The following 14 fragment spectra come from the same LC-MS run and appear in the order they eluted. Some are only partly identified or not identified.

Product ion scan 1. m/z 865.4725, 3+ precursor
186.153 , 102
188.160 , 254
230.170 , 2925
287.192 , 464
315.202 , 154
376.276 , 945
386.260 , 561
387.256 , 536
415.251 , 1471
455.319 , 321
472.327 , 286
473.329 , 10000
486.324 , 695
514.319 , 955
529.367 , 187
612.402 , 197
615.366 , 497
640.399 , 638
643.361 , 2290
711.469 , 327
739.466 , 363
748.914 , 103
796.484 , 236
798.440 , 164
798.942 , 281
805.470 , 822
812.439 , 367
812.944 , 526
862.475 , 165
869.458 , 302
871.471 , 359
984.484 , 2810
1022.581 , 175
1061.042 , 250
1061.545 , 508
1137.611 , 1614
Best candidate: [TMT6plex]-GQVEPEDPK[TMT6plex]GQVGPEDPK[TMT6plex] with an M+1 precursor [0.85]
Peak annotations:
  230.170 tag ion
  287.192 b1
  376.276 y1
  387.256 a2
  415.251 b2
  455.319 y2-H2O
  473.329 y2
  486.324 a3
  514.319 b3
  615.366 a4
  640.399 internal PK[TMT6plex]GQ
  643.361 b4
  739.466 internal PK[TMT6plex]GQV
  796.484 internal PK[TMT6plex]GQVG
  805.470 y11(2+)
  812.439 b11(2+)
  812.944 b11(2+) isotope
  869.458 b6
  871.471 y6
  984.484 b7
  1061.042 b16(2+)
  1061.545 b16(2+) isotope
  1137.611 y9-H2O

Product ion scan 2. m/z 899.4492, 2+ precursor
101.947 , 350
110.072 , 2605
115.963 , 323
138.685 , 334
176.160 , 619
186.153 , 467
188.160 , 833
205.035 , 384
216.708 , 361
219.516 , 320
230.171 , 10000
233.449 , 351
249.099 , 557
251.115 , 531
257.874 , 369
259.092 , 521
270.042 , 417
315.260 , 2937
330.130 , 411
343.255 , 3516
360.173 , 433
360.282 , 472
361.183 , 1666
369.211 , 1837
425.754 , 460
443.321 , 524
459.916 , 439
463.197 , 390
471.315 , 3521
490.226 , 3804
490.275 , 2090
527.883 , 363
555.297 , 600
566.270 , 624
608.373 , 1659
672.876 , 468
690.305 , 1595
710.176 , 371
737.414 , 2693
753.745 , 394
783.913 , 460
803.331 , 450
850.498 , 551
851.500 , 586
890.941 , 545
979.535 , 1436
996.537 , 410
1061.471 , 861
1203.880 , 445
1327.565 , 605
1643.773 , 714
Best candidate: [TMT6plex]-IQHELEEAEERAD [0.50]; [TMT6plex]-LQHELEEAEERAD [0.50]
Leucine and isoleucine cannot be told apart here.
Peak annotations for the first candidate:
  110.072 immonium H
  230.171 tag ion
  259.092 internal EE
  315.260 a1
  330.130 internal EEA
  343.255 b1
  361.183 y3
  443.321 a2
  471.315 b2
  490.226 y4
  490.275 b6(2+)
  608.373 b3
  690.305 y6
  737.414 b4
  850.498 b5
  851.500 b5 isotope
  890.941 prec-NH3(2+)
  979.535 b6
  1061.471 y9
  1327.565 y11

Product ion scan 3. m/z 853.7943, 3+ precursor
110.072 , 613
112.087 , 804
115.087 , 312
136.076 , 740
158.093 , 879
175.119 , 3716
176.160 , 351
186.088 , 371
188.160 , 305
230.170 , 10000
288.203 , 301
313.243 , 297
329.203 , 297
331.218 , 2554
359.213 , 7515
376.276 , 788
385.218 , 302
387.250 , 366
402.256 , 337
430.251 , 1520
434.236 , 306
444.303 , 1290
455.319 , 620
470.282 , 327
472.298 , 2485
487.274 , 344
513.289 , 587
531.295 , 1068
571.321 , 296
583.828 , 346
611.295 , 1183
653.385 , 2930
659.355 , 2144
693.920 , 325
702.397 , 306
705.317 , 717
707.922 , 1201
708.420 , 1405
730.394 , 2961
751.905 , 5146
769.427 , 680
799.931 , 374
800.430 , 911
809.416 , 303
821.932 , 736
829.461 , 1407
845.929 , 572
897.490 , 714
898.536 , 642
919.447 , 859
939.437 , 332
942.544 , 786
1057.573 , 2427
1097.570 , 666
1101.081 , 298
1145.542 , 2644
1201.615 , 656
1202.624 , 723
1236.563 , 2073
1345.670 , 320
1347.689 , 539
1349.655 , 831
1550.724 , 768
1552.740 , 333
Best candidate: [TMT6plex]-EATQAVLDK[TMT6plex]PETLSSD[Dehydrated]ASTR [0.55]; [TMT6plex]-EATQAVLDK[TMT6plex]PETLS[Dehydrated]SDASTR [0.15]; [TMT6plex]-EATQAVLDK[TMT6plex]PETLSS[Dehydrated]DASTR [0.15]
Positional isomers that this scan does not fully resolve.
Peak annotations for the first candidate:
  112.087 immonium R-NH3
  158.093 y1-NH3
  175.119 y1
  230.170 tag ion
  331.218 a1
  359.213 b1
  402.256 a2
  430.251 b2
  434.236 y4
  455.319 internal K[TMT6plex]P
  513.289 b3-H2O
  531.295 b3
  659.355 b4
  702.397 a5
  705.317 y7
  707.922 b9(2+)
  708.420 b9(2+) isotope
  730.394 b5
  751.905 y12(2+)
  809.416 y13(2+)
  829.461 b6
  919.447 y9
  942.544 b7
  1057.573 b8
  1101.081 y19(2+)
  1145.542 y11

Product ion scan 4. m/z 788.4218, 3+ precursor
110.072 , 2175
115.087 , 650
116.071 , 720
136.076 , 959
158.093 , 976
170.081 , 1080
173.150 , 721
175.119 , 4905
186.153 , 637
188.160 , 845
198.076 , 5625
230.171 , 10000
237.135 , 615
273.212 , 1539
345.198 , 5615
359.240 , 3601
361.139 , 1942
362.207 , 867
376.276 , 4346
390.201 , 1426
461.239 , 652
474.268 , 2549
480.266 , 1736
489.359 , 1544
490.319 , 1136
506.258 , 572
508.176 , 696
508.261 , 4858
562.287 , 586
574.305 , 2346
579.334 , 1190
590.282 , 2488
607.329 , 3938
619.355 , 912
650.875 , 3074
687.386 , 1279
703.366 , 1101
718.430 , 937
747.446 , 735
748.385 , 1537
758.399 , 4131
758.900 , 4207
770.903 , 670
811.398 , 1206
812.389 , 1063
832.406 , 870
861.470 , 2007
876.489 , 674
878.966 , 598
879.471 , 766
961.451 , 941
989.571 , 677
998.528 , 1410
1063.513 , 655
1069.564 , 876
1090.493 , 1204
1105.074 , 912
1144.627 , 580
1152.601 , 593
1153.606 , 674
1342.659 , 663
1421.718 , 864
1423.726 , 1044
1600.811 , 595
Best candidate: [TMT6plex]-DYVPTE[Methyl]DSPRLEVENK[TMT6plex] [0.70]; [TMT6plex]-DYVPTED[Methyl]SPRLEVENK[TMT6plex] [0.15]
Positional isomers that this scan does not fully resolve.
Peak annotations for the first candidate:
  136.076 immonium Y
  230.171 tag ion
  345.198 b1
  376.276 y1
  461.239 internal YVPT
  480.266 a2
  490.319 y2
  508.261 b2
  579.334 a3
  607.329 b3
  619.355 y3
  650.875 y9(2+)
  718.430 y4
  758.900 b11(2+)
  878.966 y13(2+)
  879.471 y13(2+) isotope
  1063.513 b7

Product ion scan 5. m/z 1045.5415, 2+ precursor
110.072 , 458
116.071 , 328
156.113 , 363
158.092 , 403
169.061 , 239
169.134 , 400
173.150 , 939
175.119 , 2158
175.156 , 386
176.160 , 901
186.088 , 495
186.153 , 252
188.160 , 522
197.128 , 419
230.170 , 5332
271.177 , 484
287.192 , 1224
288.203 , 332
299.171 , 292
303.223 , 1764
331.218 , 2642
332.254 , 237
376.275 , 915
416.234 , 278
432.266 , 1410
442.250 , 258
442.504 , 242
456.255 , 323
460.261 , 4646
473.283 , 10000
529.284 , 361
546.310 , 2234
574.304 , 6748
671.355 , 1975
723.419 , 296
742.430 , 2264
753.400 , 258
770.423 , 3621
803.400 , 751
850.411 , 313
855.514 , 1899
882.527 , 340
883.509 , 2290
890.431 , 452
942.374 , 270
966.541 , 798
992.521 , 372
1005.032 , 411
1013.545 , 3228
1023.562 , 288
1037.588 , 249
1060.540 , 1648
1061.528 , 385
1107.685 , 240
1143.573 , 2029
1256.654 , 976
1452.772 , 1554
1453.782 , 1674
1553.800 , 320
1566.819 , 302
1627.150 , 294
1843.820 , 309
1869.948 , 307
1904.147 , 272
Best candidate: [TMT6plex]-TENPVIM[Oxidation]GLSSQN[Deamidated]GQLR [0.99]
Peak annotations:
  158.092 y1-NH3
  169.134 internal PV-CO
  175.119 y1
  186.088 internal GQ
  197.128 internal PV
  230.170 tag ion
  271.177 y2-NH3
  288.203 y2
  299.171 internal GQL
  303.223 a1
  331.218 b1
  432.266 a2
  442.250 b2-H2O
  456.255 y4-NH3
  460.261 b2
  473.283 y4
  546.310 a3
  574.304 b3
  671.355 b4
  742.430 a5
  753.400 b5-NH3
  770.423 b5
  803.400 y7
  855.514 a6
  883.509 b6
  890.431 y8
  966.541 b7-CH4SO
  1013.545 prec-CH4SO(2+)
  1023.562 b8-CH4SO
  1060.540 y10
  1143.573 y11-CH4SO
  1256.654 y12-CH4SO
  1452.772 y14-CH4SO
  1453.782 y14-CH4SO isotope
  1553.800 b13-CH4SO
  1566.819 y15-CH4SO

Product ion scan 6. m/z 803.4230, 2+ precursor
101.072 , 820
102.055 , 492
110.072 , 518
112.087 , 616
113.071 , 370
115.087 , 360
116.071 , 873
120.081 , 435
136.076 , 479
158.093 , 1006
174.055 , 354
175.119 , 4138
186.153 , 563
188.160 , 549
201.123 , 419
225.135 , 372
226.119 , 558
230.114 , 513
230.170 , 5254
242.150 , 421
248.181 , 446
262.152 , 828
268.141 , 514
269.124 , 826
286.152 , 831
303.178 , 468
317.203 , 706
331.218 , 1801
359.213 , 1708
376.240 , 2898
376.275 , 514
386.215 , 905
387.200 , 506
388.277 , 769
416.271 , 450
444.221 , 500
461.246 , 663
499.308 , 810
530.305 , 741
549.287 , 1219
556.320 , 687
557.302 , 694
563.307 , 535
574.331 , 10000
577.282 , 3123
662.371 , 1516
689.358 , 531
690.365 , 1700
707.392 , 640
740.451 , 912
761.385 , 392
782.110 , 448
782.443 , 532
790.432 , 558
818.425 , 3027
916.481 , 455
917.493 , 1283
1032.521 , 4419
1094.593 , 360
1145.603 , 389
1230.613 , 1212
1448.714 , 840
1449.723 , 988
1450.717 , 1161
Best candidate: [TMT6plex]-EW[Dioxidation]LQVDLGTQR [0.90]
Peak annotations:
  101.072 immonium Q
  102.055 immonium E
  112.087 immonium R-NH3
  158.093 y1-NH3
  175.119 y1
  230.114 internal TQ
  230.170 tag ion
  242.150 internal LQ
  286.152 y2-NH3
  303.178 y2
  331.218 a1
  359.213 b1
  386.215 y3-H2O
  387.200 y3-NH3
  444.221 y4-NH3
  461.246 y4
  549.287 a2
  556.320 y5-H2O
  557.302 y5-NH3
  574.331 y5
  577.282 b2
  662.371 a3
  689.358 y6
  690.365 b3
  790.432 a4
  818.425 b4
  916.481 y8
  917.493 b5
  1032.521 b6
  1145.603 b7
  1230.613 y10-NH3

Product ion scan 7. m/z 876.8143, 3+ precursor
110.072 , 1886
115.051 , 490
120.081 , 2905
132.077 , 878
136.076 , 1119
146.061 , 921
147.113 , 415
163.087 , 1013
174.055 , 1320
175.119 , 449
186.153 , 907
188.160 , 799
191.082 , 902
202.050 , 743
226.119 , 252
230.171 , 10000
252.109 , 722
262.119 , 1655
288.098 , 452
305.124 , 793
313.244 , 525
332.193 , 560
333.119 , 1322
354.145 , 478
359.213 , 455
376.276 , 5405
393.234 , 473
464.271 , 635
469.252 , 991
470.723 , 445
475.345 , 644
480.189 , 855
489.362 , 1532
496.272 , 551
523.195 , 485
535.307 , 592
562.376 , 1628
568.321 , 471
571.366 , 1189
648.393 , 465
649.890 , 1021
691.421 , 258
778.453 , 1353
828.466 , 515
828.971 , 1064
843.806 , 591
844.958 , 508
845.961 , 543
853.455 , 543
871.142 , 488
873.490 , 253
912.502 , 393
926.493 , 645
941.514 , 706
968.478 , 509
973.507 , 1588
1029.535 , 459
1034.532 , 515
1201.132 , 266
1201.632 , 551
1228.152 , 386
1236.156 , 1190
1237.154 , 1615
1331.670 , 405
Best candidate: [TMT6plex]-LK[Succinyl]GTEDEVEK[TMT6plex]YSESVK[TMT6plex] [0.90]
Peak annotations:
  136.076 immonium Y
  230.171 tag ion
  376.276 y1
  475.345 y2
  562.376 y3
  571.366 b2
  649.890 y7(2+)
  691.421 y4
  778.453 y5
  828.466 y10(2+)
  871.142 prec-NH3(3+)
  941.514 y6
  973.507 b6
  1029.535 y14(2+)

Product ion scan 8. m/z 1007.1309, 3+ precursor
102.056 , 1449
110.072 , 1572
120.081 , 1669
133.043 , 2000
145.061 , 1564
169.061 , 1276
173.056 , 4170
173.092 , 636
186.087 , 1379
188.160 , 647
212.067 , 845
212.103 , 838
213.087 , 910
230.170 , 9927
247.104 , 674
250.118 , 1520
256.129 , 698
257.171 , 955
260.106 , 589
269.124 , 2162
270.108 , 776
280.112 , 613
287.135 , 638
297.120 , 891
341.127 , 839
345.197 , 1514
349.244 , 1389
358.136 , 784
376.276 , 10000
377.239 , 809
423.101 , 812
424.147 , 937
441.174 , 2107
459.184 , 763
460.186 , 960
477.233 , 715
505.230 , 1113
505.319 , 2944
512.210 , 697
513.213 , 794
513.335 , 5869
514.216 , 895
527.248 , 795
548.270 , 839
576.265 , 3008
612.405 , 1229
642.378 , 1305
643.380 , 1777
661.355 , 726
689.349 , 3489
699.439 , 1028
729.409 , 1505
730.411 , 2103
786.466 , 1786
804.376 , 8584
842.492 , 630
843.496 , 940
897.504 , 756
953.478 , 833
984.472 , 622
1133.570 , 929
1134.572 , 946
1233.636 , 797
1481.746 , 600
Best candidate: [TMT6plex]-DC[Carbamidomethyl]AIDPTC[Carbamidomethyl]VLC[Carbamidomethyl]M[Oxidation]DC[Carbamidomethyl]FQSSVHK[TMT6plex] with an M+2 precursor [0.95]
Peak annotations:
  110.072 immonium H
  120.081 immonium F
  133.043 immonium C(cam)
  213.087 internal DP
  230.170 tag ion
  257.171 y2(2+)
  260.106 internal C[Carbamidomethyl]V
  345.197 b1
  376.276 y1
  423.101 internal C[Carbamidomethyl]M[Oxidation]D
  460.186 internal C[Carbamidomethyl]AID
  477.233 a2
  505.230 b2
  513.335 y2
  548.270 a3
  576.265 b3
  612.405 y3
  661.355 a4
  689.349 b4
  699.439 y4
  786.466 y5
  804.376 b5
  897.504 y6-NH3
  984.472 b7-H2O

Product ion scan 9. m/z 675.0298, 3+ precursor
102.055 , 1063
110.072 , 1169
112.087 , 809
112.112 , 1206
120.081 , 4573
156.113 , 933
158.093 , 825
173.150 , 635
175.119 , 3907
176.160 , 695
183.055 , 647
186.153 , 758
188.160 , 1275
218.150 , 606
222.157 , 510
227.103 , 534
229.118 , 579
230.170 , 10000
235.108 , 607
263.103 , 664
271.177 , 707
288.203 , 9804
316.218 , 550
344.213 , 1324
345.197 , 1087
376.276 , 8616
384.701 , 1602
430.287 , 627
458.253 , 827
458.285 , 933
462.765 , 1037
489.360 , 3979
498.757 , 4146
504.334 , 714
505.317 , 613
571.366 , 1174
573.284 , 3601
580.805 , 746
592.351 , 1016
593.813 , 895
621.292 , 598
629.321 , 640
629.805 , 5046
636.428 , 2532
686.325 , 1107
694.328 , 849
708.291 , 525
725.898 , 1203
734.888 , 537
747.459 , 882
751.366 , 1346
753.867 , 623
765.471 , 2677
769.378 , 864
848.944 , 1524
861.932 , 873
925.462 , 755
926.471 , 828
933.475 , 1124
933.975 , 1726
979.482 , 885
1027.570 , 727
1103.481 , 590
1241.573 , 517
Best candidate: [TMT6plex]-NNDGRID[Dehydrated]FDEFLK[TMT6plex] [0.25]
Peak annotations:
  102.055 immonium E
  112.087 immonium R-NH3
  120.081 immonium F
  230.170 tag ion
  235.108 internal FD-CO
  263.103 internal FD
  316.218 a1
  344.213 b1
  376.276 y1
  384.701 b5-H2O(2+)
  458.253 b2
  489.360 y2
  498.757 b7(2+)
  573.284 b3
  621.292 b9-NH3(2+)
  629.805 b9(2+)
  636.428 y3
  694.328 b10(2+)
  725.898 y10(2+)
  747.459 y4-H2O
  765.471 y4
  769.378 b5-NH3
  979.482 b7-NH3
  1027.570 y6
  1241.573 b9-NH3

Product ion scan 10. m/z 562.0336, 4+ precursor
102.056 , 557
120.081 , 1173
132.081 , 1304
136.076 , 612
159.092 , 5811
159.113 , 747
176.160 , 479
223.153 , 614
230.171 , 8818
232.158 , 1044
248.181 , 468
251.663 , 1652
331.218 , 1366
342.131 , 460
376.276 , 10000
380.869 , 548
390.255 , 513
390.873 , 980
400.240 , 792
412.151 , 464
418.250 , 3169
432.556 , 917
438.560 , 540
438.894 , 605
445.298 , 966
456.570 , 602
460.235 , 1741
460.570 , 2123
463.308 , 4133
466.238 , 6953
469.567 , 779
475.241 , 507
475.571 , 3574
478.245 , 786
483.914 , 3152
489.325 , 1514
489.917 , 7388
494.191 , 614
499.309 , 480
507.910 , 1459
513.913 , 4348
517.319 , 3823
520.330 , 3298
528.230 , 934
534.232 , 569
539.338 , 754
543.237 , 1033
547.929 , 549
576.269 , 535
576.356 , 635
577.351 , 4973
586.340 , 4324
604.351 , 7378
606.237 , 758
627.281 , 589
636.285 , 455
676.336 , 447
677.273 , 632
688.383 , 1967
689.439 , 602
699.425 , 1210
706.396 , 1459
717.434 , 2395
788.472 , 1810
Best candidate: [TMT6plex]-TSVSLAWSVPEDEGGSK[TMT6plex], carrying a calcium ion in place of two protons (+37.947 Da) at an undetermined site [0.90]
Peak annotations:
  102.056 immonium E
  159.092 immonium W
  223.153 y2-H2O(2+)
  230.171 tag ion
  232.158 y2(2+)
  251.663 y3-H2O(2+)
  331.218 b1
  376.276 y1
  390.255 a2
  400.240 b2-H2O
  418.250 b2
  445.298 y2-H2O
  463.308 y2
  489.325 a3
  499.309 b3-H2O
  517.319 b3
  520.330 y3
  534.232 y8-H2O(2+)
  543.237 y8(2+)
  576.356 a4
  577.351 y4
  586.340 b4-H2O
  604.351 b4
  627.281 y10-H2O(2+)
  636.285 y10(2+)
  688.383 y5-H2O
  689.439 a5
  699.425 b5-H2O
  706.396 y5
  717.434 b5
  788.472 b6

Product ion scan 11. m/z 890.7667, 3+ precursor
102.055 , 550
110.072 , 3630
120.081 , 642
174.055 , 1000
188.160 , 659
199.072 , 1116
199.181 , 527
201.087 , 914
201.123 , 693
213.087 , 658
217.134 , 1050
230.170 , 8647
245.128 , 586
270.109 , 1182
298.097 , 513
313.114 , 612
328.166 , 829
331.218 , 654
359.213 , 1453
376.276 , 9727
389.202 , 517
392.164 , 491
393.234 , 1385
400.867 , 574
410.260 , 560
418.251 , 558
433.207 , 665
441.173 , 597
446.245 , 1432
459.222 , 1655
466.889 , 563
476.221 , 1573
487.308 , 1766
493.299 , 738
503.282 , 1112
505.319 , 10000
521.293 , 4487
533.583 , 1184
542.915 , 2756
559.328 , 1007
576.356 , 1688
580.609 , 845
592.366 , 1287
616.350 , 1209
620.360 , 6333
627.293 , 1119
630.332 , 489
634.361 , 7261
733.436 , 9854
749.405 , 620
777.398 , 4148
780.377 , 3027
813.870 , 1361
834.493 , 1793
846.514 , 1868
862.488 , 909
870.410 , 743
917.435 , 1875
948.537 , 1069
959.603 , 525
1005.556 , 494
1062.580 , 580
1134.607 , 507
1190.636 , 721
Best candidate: [TMT6plex]-ESIW[Dioxidation]LPFM[Oxidation]ETELHC[Carbamidomethyl]DEK[TMT6plex] [0.90]
Peak annotations:
  102.055 immonium E
  110.072 immonium H
  120.081 immonium F
  230.170 tag ion
  331.218 a1
  359.213 b1
  376.276 y1
  392.164 internal PFM[Oxidation]
  418.251 a2
  446.245 b2
  459.222 y5(2+)
  487.308 y2-H2O
  505.319 y2
  559.328 b3
  749.405 a4
  777.398 b4
  780.377 y4
  917.435 y5
  1134.607 b7

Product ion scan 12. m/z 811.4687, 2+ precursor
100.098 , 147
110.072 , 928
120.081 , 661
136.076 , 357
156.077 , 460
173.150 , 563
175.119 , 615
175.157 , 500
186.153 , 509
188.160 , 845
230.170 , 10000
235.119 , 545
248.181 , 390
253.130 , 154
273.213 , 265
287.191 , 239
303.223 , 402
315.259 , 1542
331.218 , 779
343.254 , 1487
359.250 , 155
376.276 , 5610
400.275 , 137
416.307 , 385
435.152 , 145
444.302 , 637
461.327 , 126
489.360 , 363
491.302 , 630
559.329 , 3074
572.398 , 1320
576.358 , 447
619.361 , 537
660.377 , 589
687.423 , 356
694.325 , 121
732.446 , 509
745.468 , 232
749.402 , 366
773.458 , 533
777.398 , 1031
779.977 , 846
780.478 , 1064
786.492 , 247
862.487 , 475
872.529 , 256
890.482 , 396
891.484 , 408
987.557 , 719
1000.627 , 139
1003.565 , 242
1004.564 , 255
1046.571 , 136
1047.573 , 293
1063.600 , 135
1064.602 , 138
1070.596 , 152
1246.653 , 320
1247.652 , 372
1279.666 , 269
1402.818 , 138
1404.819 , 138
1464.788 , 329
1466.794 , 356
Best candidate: [TMT6plex]-ITDW[Dioxidation]ILQDK[TMT6plex] [0.90]
Peak annotations:
  230.170 tag ion
  315.259 a1
  343.254 b1
  359.250 y1-NH3
  376.276 y1
  416.307 a2
  435.152 internal TDW[Dioxidation]
  444.302 b2
  491.302 y2
  559.329 b3
  619.361 y3
  732.446 y4
  749.402 a4
  777.398 b4
  862.487 a5
  890.482 b5
  891.484 b5 isotope
  1003.565 b6
  1004.564 b6 isotope
  1046.571 y6-NH3
  1063.600 y6
  1064.602 y6 isotope
  1246.653 b8
  1247.652 b8 isotope
  1279.666 y8

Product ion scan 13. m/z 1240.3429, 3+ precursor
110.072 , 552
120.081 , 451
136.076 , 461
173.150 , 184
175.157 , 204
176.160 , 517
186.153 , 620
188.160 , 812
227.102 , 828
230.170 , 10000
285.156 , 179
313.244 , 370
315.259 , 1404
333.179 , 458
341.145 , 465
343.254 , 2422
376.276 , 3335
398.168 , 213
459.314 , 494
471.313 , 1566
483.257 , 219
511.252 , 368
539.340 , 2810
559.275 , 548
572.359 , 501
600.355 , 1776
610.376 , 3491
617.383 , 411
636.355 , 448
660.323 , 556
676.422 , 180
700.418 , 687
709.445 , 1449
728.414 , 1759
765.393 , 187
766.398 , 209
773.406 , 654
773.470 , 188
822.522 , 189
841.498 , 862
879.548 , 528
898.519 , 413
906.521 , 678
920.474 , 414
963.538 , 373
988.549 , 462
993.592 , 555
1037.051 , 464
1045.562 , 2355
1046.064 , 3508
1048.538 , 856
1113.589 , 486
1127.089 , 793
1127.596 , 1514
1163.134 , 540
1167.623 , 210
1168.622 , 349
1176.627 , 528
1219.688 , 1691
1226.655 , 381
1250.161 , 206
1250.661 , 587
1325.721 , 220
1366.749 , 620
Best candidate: [TMT6plex]-LQEQLGNDVVEK[TMT6plex]YDYVFPENGLVAYK[TMT6plex] with an M+1 precursor [0.99]
Peak annotations:
  120.081 immonium F
  136.076 immonium Y
  227.102 internal PE
  230.170 tag ion
  285.156 internal LGN
  315.259 a1
  341.145 internal PEN
  343.254 b1
  376.276 y1
  398.168 internal PENG
  471.313 b2
  511.252 internal PENGL
  539.340 y2
  572.359 a3
  600.355 b3
  610.376 y3
  636.355 internal K[TMT6plex]YD
  700.418 a4
  709.445 y4
  728.414 b4
  765.393 internal EK[TMT6plex]YD
  766.398 internal EK[TMT6plex]YD isotope
  822.522 y5
  841.498 b5
  879.548 y6
  898.519 b6
  906.521 b12(2+)
  993.592 y7
  1037.051 b14-NH3(2+)
  1045.562 b14(2+)
  1046.064 b14(2+) isotope
  1127.089 b15(2+)
  1127.596 b8
  1167.623 b16-H2O(2+)
  1176.627 b16(2+)
  1219.688 y9
  1226.655 b9
  1250.161 b17(2+)
  1250.661 b17(2+) isotope
  1325.721 b10
  1366.749 y10

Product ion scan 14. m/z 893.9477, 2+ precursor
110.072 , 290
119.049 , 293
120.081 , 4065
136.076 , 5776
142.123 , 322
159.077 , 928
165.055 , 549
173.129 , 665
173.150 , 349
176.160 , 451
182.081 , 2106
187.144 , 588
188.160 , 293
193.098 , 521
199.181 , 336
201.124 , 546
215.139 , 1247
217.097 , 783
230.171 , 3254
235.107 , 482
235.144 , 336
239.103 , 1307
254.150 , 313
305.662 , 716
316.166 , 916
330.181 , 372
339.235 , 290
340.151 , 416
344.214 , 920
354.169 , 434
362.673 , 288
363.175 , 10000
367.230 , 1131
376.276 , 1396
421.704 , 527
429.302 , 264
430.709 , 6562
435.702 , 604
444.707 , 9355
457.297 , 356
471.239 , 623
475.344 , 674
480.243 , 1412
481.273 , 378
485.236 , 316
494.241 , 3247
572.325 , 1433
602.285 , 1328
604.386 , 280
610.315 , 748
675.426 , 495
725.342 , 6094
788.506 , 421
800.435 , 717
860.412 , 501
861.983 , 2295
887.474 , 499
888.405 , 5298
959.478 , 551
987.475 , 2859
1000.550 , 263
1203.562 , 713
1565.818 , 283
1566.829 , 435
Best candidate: [TMT6plex]-HGGEDYVFSLLTGY [0.99]
Peak annotations:
  110.072 immonium H
  120.081 immonium F
  136.076 immonium Y
  159.077 internal TG
  173.129 internal SL-CO
  182.081 y1
  187.144 internal LT-CO
  201.124 internal SL
  215.139 internal LT
  217.097 internal FS-H2O
  230.171 tag ion
  235.107 internal FS
  239.103 y2
  339.235 a1
  340.151 y3
  367.230 b1
  481.273 b3
  485.236 b7-H2O(2+)
  494.241 b7(2+)
  602.285 b9-H2O(2+)
  610.315 b4
  725.342 b5
  860.412 a6
  888.405 b6
  959.478 a7
  987.475 b7
  1203.562 b9-H2O

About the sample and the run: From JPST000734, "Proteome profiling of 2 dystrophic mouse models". Taxonomy: Mus musculus. Conditions of this sample: strain: C57BL/6 background; material: tibialis anterior muscle; health: mixed: healthy and Duchenne muscular dystrophy models; time: 80 weeks of age; multiplexed genotypes: wild type, mdx, mdx52 (3 mice each); fraction: IEF fraction 31. Peptides were generated by digestion with trypsin. MS2 spectra: HCD, acquired on Q Exactive.